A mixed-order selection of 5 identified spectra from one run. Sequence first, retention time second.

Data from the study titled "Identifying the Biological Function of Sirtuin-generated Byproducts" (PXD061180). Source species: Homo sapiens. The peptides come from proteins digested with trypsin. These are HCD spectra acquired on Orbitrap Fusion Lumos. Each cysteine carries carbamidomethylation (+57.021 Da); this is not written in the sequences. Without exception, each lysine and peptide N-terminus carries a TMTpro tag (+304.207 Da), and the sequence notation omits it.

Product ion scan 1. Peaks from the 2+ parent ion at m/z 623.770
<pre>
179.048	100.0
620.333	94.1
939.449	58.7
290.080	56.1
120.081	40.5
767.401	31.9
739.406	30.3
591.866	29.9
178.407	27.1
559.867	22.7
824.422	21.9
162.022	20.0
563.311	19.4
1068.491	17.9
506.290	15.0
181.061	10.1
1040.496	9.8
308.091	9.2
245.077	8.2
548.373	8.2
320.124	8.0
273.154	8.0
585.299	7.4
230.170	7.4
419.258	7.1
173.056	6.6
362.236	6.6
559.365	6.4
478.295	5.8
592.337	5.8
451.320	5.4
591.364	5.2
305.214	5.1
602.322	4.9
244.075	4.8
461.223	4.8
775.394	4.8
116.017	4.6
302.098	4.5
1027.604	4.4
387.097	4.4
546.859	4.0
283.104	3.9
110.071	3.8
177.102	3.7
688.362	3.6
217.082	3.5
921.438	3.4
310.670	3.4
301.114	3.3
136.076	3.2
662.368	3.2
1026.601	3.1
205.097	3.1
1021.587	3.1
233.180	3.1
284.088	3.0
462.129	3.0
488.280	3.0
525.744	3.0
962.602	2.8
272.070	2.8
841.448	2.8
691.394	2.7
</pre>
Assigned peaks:
y1: 179.048
b5: 620.333
b8: 939.449
y2-H2O: 290.080
F immonium: 120.081
b6: 767.401
a6: 739.406
b7: 824.422
b4: 563.311
b9: 1068.491
b3: 506.290
a9: 1040.496
y2: 308.091
int. DE: 245.077
int. FGD: 320.124
b2: 419.258
int. GD: 173.056
b1: 362.236
a3: 478.295
a5: 592.337
whole tag: 305.214
b5-H2O: 602.322
int. GDE: 302.098
int. GF-CO: 177.102
int. DE-CO: 217.082
b8-H2O: 921.438
int. GF: 205.097
int. GDE-H2O: 284.088
y4-H2O: 462.129
b3-H2O: 488.280
Shortlist:
1) GGSGGFGDEC | 99%
RT (min): 11.9

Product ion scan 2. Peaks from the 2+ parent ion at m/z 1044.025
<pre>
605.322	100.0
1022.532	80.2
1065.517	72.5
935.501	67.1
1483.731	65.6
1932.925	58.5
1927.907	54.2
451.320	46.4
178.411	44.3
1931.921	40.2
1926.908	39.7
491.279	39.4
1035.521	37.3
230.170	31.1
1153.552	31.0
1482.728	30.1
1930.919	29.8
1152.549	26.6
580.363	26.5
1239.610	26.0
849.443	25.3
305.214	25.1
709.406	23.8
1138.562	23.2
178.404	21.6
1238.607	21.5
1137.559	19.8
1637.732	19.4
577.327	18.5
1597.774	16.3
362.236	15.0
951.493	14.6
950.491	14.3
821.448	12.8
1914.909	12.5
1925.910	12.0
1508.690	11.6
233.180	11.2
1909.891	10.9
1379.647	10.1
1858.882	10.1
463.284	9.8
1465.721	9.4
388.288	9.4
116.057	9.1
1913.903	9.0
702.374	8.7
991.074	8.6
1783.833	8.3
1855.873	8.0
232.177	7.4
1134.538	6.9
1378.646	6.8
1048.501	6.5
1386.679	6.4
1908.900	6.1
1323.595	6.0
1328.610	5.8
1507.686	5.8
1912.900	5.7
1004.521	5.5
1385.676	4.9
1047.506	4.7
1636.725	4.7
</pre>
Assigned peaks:
b3: 605.322
y6: 1022.532
b7: 1065.517
y5: 935.501
y1: 451.320
b2: 491.279
precursor-NH3^2+: 1035.521
b8 isotope: 1153.552
y10: 1482.728
b8: 1152.549
y2: 580.363
y8 isotope: 1239.610
b5: 849.443
whole tag: 305.214
y3: 709.406
y7 isotope: 1138.562
y8: 1238.607
y7: 1137.559
a3: 577.327
b1: 362.236
b6 isotope: 951.493
b6: 950.491
a5: 821.448
b10 isotope: 1379.647
a2: 463.284
b4: 702.374
b8-H2O: 1134.538
b10: 1378.646
y9 isotope: 1386.679
b11: 1507.686
y6-H2O: 1004.521
y9: 1385.676
b7-H2O: 1047.506
b12: 1636.725
Shortlist:
1) GENPFTDSPEEEK | 99%
RT (min): 25.9

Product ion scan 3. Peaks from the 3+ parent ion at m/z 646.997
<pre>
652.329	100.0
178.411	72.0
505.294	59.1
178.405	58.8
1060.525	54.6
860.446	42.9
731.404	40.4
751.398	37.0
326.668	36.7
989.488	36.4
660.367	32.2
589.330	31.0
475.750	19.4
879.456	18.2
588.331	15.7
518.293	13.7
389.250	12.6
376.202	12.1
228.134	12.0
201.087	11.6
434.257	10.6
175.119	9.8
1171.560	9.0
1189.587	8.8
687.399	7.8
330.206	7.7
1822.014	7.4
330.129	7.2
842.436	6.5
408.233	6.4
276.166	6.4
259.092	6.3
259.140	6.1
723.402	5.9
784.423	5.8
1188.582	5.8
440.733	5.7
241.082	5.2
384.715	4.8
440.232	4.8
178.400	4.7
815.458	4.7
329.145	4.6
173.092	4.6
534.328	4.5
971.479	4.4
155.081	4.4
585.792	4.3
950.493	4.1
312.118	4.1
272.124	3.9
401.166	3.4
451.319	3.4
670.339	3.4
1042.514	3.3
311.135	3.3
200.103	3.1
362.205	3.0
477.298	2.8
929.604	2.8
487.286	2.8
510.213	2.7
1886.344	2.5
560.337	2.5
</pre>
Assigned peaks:
b3: 652.329
b2: 505.294
y10: 1060.525
y8: 860.446
y7: 731.404
b4: 751.398
y9: 989.488
y6: 660.367
y5: 589.330
b5: 879.456
b3-CH4SO: 588.331
y4: 518.293
y3: 389.250
int. VQ: 228.134
int. AE: 201.087
b1: 434.257
y1: 175.119
y11-NH3: 1171.560
b4-CH4SO: 687.399
int. AEE: 330.129
y8-H2O: 842.436
y2: 276.166
int. EE: 259.092
y2-NH3: 259.140
a4: 723.402
y11: 1188.582
int. EE-H2O: 241.082
b5-CH4SO: 815.458
int. QAE: 329.145
int. AE-CO: 173.092
y9-H2O: 971.479
y11-H2O^2+: 585.792
b6: 950.493
int. AEE-H2O: 312.118
int. EAA: 272.124
int. AEEA: 401.166
y10-H2O: 1042.514
int. QAE-H2O: 311.135
int. QA: 200.103
a2: 477.298
b2-H2O: 487.286
Shortlist:
1) EAM[+15.9949]VQAEEAAAEITR | 99%
RT (min): 30.1

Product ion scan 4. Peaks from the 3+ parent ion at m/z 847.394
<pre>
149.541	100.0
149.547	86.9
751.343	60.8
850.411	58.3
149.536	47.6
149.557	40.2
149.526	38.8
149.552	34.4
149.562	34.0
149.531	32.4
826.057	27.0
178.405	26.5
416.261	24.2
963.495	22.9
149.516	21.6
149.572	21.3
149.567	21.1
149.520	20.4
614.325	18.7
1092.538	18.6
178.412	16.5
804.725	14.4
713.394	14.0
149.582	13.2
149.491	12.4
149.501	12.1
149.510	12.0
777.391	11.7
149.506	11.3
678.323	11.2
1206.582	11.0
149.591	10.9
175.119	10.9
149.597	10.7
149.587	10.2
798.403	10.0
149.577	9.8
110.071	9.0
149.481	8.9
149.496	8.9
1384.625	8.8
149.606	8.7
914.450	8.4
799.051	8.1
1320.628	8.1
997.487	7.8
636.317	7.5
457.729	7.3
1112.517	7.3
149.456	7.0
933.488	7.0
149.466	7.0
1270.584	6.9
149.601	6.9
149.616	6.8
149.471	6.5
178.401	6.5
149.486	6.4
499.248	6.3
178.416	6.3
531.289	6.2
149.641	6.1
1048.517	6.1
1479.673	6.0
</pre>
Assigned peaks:
b4: 751.343
b5: 850.411
precursor-CH4SO^3+: 826.057
y3: 416.261
b6: 963.495
y5-CH4SO: 614.325
b7: 1092.538
y6-CH4SO: 713.394
y6: 777.391
y5: 678.323
b8: 1206.582
y1: 175.119
H immonium: 110.071
y12-CH4SO: 1384.625
y7: 914.450
y8-CH4SO: 997.487
b3: 636.317
y7^2+: 457.729
y9-CH4SO: 1112.517
precursor^2+: 1270.584
y4: 531.289
b11: 1479.673
Shortlist:
1) SEDDVLENGTDM[+15.9949]HVM[+15.9949]DLQR | 99%
RT (min): 19.3

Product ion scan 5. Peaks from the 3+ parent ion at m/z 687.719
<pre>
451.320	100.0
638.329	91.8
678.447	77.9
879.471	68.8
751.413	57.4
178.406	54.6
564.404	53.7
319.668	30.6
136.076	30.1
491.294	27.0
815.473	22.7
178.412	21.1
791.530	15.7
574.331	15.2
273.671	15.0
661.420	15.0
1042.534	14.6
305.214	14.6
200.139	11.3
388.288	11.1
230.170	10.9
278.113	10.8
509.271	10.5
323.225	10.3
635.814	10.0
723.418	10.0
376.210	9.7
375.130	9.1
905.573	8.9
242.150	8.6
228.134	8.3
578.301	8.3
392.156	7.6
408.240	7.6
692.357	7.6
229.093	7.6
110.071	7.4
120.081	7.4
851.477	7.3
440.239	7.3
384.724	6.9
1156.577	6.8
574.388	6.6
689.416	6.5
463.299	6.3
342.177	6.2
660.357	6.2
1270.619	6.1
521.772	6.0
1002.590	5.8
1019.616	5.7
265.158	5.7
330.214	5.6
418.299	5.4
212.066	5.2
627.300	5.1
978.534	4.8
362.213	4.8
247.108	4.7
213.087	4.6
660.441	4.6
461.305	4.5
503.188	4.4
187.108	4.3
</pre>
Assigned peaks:
y1: 451.320
b2: 638.329
y3: 678.447
b4: 879.471
b3: 751.413
y2: 564.404
Y immonium: 136.076
b1: 491.294
b4-CH4SO: 815.473
y4: 791.530
b2-CH4SO: 574.331
y3-NH3: 661.420
b5: 1042.534
whole tag: 305.214
int. NL-CO: 200.139
int. YN: 278.113
a3: 723.418
y5: 905.573
int. IQ: 242.150
int. NL: 228.134
int. YNN: 392.156
int. NN: 229.093
a4: 851.477
b6: 1156.577
a1: 463.299
int. NNL: 342.177
b7: 1270.619
y6-NH3: 1002.590
y6: 1019.616
b5-CH4SO: 978.534
y3-H2O: 660.441
Shortlist:
1) WM[+15.9949]IQYNNLNLK | 99%
RT (min): 70.7